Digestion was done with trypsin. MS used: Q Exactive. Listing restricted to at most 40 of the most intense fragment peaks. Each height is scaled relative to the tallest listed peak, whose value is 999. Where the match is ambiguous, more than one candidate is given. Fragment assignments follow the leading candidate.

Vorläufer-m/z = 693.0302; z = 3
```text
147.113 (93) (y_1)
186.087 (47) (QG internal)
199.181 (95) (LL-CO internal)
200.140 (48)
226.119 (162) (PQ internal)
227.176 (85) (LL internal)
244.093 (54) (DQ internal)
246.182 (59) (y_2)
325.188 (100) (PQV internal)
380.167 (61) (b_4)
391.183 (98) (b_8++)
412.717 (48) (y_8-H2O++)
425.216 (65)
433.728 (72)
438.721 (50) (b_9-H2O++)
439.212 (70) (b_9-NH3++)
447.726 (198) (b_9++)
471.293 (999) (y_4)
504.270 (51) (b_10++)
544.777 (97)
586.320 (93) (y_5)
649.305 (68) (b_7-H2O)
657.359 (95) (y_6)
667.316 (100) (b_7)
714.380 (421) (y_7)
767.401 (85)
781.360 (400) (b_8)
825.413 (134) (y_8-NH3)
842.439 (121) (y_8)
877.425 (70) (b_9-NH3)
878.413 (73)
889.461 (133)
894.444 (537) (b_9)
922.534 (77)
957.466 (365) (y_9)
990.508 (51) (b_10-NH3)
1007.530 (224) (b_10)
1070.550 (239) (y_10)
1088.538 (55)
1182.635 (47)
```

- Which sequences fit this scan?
  GNHASTVNLLLDQGADPQVK (99%)